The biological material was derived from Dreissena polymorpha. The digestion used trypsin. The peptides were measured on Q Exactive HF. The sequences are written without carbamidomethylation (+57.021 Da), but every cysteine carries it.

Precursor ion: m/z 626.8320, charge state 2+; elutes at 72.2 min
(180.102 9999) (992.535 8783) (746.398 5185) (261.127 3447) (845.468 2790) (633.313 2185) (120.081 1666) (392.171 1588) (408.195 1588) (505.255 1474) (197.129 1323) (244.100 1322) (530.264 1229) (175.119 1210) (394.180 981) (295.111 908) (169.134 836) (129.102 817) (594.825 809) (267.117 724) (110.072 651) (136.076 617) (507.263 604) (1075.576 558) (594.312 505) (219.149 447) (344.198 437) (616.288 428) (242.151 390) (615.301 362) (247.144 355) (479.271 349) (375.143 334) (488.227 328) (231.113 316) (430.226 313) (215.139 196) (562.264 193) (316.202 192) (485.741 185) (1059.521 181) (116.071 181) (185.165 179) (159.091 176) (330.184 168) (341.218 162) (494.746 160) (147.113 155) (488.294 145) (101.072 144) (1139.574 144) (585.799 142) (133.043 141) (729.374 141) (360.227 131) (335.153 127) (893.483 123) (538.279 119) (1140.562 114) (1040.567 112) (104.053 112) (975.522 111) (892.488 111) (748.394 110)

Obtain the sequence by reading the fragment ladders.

From precursor m/z 626.8320 and charge 2+, the neutral mass comes to 1251.649 Da.

From a start of water plus a proton (19.018), the y ions read from the C-terminal end:
y1 175.119: +156.101 = R
y2 335.153: +160.034 = C(+57.02)
y3 392.171: +57.018 = G
y4 505.255: +113.084 = L/I
y5 633.313: +128.058 = Q
y6 746.398: +113.085 = L/I
y7 845.468: +99.070 = V
y8 992.535: +147.067 = F
y9 1139.574: +147.039 = M(+15.99)
Whole peptide (MH+) minus the last y ion: 113.08 = L/I

Starting from a proton (1.007), the b series reads from the N-terminus:
b2 261.127: +260.120 = a gap consistent with L/I + M(+15.99), or P + Y
b3 408.195: +147.068 = F
b4 507.263: +99.068 = V

It matches IM[Oxidation]FVLQIGCR, which is 1251.647 Da by calculation. These steps cannot tell L from I.

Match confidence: very high, 99%
Marked peaks:
175.119 y1
335.153 y2
392.171 y3
505.255 y4
633.313 y5
746.398 y6
845.468 y7
992.535 y8
1139.574 y9
261.127 b2
408.195 b3
507.263 b4
375.143 y3-NH3
488.227 y4-NH3
616.288 y5-NH3
729.374 y6-NH3
1075.576 y9-CH4SO
197.129 b2-CH4SO
344.198 b3-CH4SO
479.271 a4
219.149 int FV-CO
242.151 int LQ
247.144 int FV
267.117 int M[Oxidation]F-CO
295.111 int M[Oxidation]F
341.218 int VLQ
360.227 int FVL
394.180 int M[Oxidation]FV
101.072 immonium Q
104.053 immonium M
120.081 immonium F
133.043 immonium C(cam)